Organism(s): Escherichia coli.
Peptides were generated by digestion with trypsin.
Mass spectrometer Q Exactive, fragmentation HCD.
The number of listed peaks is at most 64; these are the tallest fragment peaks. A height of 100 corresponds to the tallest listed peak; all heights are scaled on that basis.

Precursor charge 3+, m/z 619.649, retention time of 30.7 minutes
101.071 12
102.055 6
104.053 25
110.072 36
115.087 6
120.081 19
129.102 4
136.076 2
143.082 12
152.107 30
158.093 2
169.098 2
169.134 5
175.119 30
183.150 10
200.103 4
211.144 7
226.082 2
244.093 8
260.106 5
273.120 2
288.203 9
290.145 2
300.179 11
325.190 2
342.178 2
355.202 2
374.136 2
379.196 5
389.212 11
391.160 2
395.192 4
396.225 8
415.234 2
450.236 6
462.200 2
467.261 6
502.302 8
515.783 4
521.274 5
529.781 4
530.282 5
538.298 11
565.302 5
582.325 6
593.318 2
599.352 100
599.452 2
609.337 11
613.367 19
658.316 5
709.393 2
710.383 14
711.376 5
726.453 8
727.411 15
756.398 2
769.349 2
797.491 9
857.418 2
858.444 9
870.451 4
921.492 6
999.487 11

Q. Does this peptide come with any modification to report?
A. Yes, it is modified: crotonylation on K5.

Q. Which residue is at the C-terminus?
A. Residue: arginine (R).

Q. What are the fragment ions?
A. immonium Q = 101.071 | immonium E = 102.055 | immonium M = 104.053 | a2 = 115.087 | immonium F = 120.081 | b2 = 143.082 | y1-NH3 = 158.093 | y1 = 175.119 | int(PI-CO) = 183.150 | int(AQ) = 200.103 | int(PI) = 211.144 | int(NE-H2O) = 226.082 | int(NE) = 244.093 | int(MQ) = 260.106 | y2-NH3 = 273.120 | y2 = 290.145 | y5++ = 300.179 | int(QK[+68.0262]) = 325.190 | b4 = 342.178 | y6-H2O++ = 355.202 | y3 = 389.212 | int(FNE) = 391.160 | int(AQK[+68.0262]) = 396.225 | int(K[+68.0262]AF) = 415.234 | int(AFNE) = 462.200 | int(AAQK[+68.0262]) = 467.261 | y4 = 502.302 | b5-NH3 = 521.274 | b5 = 538.298 | y5-NH3 = 582.325 | y5 = 599.352 | b6 = 609.337 | y6-H2O = 709.393 | y6-NH3 = 710.383 | y6 = 727.411 | b7 = 756.398 | y7 = 858.444 | b8 = 870.451 | b9 = 999.487

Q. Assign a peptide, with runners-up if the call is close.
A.
1. AAAQK[+68.0262]AFNEMQPIVDR | confident, 99%
Looks chimeric with: GVIHWVSAAHALPVEIR [z=3] - y2 = 288.203 | b5 = 593.318 | y5 = 613.367 | y6 = 726.453 | y7 = 797.491 | b9 = 921.492